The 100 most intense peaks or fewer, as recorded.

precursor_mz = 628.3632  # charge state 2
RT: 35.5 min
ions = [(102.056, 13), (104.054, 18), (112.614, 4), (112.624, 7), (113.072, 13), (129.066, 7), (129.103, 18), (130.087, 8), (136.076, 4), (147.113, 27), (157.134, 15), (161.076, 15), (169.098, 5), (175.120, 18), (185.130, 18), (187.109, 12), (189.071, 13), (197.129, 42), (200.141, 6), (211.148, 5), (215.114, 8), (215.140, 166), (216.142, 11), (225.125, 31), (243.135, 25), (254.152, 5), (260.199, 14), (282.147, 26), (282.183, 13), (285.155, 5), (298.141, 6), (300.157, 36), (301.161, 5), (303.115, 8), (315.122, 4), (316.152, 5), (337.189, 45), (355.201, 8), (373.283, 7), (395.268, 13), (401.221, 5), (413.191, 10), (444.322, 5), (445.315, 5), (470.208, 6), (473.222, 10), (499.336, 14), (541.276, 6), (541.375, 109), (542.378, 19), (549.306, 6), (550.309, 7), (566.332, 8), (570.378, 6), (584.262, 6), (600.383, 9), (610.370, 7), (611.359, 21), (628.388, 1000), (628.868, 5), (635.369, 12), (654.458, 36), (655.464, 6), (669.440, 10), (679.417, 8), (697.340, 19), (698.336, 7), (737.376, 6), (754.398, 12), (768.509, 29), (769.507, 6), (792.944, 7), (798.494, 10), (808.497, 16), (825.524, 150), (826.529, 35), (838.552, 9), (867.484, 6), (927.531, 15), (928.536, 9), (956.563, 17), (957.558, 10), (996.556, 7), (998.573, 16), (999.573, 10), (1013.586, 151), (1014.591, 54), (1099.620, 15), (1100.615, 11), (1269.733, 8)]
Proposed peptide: EIGMGNLPALIK
Confidence: high
Monoisotopic mass: 1254.7006 Da; Explained intensity: 45%; Bonds covered: 10 of 11; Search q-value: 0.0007; Source protein: Chorismate dehydratase (mqnA, A0A1M6J657); Location: 212-223
Fragment assignments: a1 = 102.06, immonium M = 104.05, y1-H2O = 129.10, y1-NH3 = 130.09, y1 = 147.11, int(AL-CO) = 157.13, int(GM-CO) = 161.08, int(PA) = 169.10, int(AL) = 185.13, int(GM) = 189.07, a2 = 215.14, a2 M+1 = 216.14, b2-H2O = 225.13, b2 = 243.14, y2 = 260.20, b3-H2O = 282.15, int(LPA) = 282.18, int(GNL) = 285.16, b3 = 300.16, b3 M+1 = 301.16, int(MGN) = 303.12, y3 = 373.28, int(LPAL) = 395.27, b4-H2O = 413.19, y4 = 444.32, b5-H2O = 470.21, y5 = 541.38, y5 M+1 = 542.38, y6 = 654.46, y6 M+1 = 655.46, b7-H2O = 697.34, y7 = 768.51, y7 M+1 = 769.51, y8-NH3 = 808.50, y8 = 825.52, y8 M+1 = 826.53, y9 = 956.56, y9 M+1 = 957.56, y10-NH3 = 996.56, y10 = 1013.59, y10 M+1 = 1014.59

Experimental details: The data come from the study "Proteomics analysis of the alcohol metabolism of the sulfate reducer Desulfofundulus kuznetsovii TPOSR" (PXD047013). The sample originates from Desulfofundulus sp. TPOSR. Sample details: strain: TPOSR (DSM 110707); genome: GCF_011393055.1; material: cells; treatment: methanol (20 mM) as electron donor; time: mid-exponential phase. Enzymatic digestion was performed using trypsin. Fragmentation was carried out by HCD, with Orbitrap Exploris 480 as the instrument.